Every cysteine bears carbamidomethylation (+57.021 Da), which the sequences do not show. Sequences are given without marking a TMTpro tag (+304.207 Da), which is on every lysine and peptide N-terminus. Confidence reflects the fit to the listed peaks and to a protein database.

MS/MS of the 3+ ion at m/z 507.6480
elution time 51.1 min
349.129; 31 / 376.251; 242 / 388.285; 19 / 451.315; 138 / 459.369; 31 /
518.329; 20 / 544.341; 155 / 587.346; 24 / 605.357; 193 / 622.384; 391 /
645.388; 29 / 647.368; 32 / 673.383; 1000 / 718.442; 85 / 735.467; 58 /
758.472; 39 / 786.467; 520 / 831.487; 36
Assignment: APAEILNGK, 99%
PTMs: only the fixed ones
Precursor error: +0.2 ppm
Matched intensity: 94%
Bond coverage: 6 of 8
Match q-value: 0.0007
From protein: C-1-tetrahydrofolate synthase, cytoplasmic (MTHFD1, P11586)
Residues: 2-10
Precursor neutral mass: 1519.922 Da
Stretches of unproven order: P2-A3, N7-G8
Marked peaks:
m/z 673.383: b4
m/z 786.467: b5
m/z 622.384: y3
m/z 376.251: b1
m/z 605.357: y3-17
m/z 544.341: b3
m/z 451.315: y1
m/z 718.442: y4-17
m/z 735.467: y4
m/z 758.472: a5
m/z 645.388: a4

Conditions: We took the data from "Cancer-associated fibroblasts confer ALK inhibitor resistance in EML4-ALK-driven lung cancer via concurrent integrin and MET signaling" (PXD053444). Biological source: Homo sapiens. Sample conditions: run type: fraction series; extract: whole proteome (no phospho-enrichment); tmt channels: vehicle (DMSO) or ALK inhibitor (AL1), monoculture or coculture with fibroblasts, 4 replicates each; fraction: 17. The proteins were cleaved with trypsin. These spectra were measured on Q Exactive.